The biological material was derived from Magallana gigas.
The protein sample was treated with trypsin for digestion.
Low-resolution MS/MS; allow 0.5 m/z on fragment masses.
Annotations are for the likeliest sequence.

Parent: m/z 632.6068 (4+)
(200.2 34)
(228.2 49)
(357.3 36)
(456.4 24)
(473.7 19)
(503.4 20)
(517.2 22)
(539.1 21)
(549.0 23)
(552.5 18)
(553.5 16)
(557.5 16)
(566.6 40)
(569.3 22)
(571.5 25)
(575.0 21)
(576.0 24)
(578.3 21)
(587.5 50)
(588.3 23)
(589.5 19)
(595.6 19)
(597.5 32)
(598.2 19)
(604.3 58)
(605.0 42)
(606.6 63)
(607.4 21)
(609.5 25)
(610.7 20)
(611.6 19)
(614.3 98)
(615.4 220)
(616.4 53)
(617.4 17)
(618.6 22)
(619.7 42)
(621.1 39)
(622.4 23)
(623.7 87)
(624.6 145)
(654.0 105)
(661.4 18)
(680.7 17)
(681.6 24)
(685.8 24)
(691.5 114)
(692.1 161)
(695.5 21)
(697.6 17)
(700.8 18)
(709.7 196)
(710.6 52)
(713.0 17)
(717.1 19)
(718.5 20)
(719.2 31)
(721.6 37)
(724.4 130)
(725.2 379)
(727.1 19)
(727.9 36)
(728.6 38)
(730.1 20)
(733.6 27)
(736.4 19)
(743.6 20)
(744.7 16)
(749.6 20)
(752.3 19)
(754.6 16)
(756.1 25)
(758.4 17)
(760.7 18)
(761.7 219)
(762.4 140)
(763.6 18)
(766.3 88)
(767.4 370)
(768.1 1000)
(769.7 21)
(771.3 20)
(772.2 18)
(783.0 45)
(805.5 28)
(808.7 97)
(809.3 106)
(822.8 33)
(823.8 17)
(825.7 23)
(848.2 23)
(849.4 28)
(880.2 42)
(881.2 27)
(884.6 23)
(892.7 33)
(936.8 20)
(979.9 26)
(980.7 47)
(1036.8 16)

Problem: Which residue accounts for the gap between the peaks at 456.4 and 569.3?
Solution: A gap of 112.9 fits leucine or isoleucine (L/I), residue mass 113.1.

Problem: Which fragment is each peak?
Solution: {"y12 2+": 623.7, "y14 2+ +GN": 709.7, "y15 2+ +L": 766.3, "y17 2+ +DL": 880.2, "y19 3+ +SL": 654.0, "y20 3+ +L": 691.5, "y21 3+ +V": 724.4, "y22 3+ +E": 767.4, "b4": 456.4, "b5 +L": 569.3, "b8 +SLD": 884.6, "a2": 200.2, "b22 3+ or y22-H2O 3+": 761.7}

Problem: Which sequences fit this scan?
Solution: NLEVLSLDLLGNGLHALLHMGAVK [99%]